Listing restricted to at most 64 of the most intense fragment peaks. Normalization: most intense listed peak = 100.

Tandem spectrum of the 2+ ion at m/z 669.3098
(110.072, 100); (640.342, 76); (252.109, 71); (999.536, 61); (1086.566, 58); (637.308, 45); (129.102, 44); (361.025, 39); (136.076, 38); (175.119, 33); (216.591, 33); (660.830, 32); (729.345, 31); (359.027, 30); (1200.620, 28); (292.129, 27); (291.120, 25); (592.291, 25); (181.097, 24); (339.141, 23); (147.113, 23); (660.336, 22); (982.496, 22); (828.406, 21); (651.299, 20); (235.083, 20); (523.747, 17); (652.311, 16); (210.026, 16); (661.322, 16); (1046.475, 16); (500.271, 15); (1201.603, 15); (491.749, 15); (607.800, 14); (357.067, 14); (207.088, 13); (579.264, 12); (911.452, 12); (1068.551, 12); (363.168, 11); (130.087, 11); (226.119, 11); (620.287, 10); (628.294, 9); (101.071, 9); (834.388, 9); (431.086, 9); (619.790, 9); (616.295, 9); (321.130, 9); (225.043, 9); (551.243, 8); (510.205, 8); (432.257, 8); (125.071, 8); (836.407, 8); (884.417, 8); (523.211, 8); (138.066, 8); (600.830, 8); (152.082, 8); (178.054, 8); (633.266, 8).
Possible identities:
  YQAM(+15.99)VHC(+57.02)GSIR (0.99)
Mods: oxidation on M4 and carbamidomethylation on C7
Molecular formula: C55H88N18O17S2
Explained intensity: 31%
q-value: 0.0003
Protein match: GTP-binding protein 1 (Gtpbp1, O08582)
Position in protein: 509-519
Measured neutral mass: 1336.605 Da
Order taken from the database: Y1-Q2, G8-I10
Assignments:
| m/z | ion |
|---|---|
| 175.119 | y1 |
| 432.257 | y4 |
| 592.291 | y5 |
| 729.345 | y6 |
| 828.406 | y7 |
| 1046.475 | y9 |
| 523.747 | y9 2+ |
| 292.129 | b2 |
| 363.168 | b3 |
| 510.205 | b4 |
| 911.452 | y8-CH4SO |
| 491.749 | y9-CH4SO 2+ |
| 579.264 | y10-NH3 2+ |
| 637.308 | precursor-CH4SO 2+ |
| 101.071 | imm. Q |
| 110.072 | imm. H |
| 136.076 | imm. Y |

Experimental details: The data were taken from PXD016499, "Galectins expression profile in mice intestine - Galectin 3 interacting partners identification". The sample was obtained from Mus musculus. Experimental condition: strain: C57BL/6; material: jejunum enterocytes. Digestion of the proteins employed trypsin. Fragmentation technique: HCD.